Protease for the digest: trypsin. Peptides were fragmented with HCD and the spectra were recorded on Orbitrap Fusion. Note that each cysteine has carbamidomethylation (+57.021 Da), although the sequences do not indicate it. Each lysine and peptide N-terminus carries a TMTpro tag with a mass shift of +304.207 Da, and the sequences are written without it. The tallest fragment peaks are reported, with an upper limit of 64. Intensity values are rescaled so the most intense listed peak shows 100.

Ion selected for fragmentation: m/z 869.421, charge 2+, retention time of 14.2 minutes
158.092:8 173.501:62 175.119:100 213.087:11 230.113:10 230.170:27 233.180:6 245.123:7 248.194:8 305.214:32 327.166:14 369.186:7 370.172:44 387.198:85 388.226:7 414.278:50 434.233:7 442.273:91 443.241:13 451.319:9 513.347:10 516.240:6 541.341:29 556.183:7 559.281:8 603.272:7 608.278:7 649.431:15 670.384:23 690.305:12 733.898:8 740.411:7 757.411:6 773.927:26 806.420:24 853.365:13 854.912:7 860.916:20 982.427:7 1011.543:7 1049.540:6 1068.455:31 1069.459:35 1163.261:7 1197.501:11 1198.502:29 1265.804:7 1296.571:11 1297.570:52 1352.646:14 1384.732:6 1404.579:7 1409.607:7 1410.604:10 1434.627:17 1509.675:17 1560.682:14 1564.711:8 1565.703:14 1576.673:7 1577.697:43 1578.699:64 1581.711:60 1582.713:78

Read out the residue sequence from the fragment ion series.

Precursor m/z = 869.421, charge = 2+, neutral mass = 1736.827 Da.

y ions in order from the C-terminus, measured from water plus a proton (19.018):
y1 175.119: +156.101 = R
y3 387.198: +212.079 = a mass that would fit D + P
y4 516.240: +129.042 = E
y5 603.272: +87.032 = S
y6 690.305: +87.033 = S
y7 853.365: +163.060 = Y
y9 1068.455: +215.090 = a mass that would fit N + T, or Q + S
y10 1197.501: +129.046 = E
y11 1296.571: +99.070 = V
What remains between the final y ion and the whole peptide (MH+)? 441.26 = H with the terminal +304.21

The b series is read from the N-terminus and starts from a proton (1.007):
b1 442.273: +441.266 = H with the terminal +304.21
b2 541.341: +99.068 = V
b3 670.384: +129.043 = E
b4 757.411: +87.027 = S

b 757.411 plus y 853.365 differs from the neutral mass plus two protons by 128.07 = Q

From these steps alone: HVESQYSSE<212.079>R.

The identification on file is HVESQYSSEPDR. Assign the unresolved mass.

212.079 Da is PD, whose residues add up to 212.080.
Its calculated mass is 1736.829 Da, and the precursor gives 1736.827.

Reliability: 99%
Assigned peaks:
m/z 175.119: y1
m/z 442.273: b1
m/z 387.198: y3
m/z 414.278: a1
m/z 370.172: y3-NH3
m/z 1069.459: y9 isotope
m/z 305.214: cleaved tag
m/z 1068.455: y9
m/z 541.341: b2
m/z 670.384: b3
m/z 853.365: y7
m/z 690.305: y6
m/z 213.087: int(PD)
m/z 1197.501: y10
m/z 1296.571: y11
m/z 513.347: a2
m/z 559.281: b7-H2O++
m/z 158.092: y1-NH3
m/z 603.272: y5
m/z 369.186: y3-H2O
m/z 757.411: b4
m/z 516.240: y4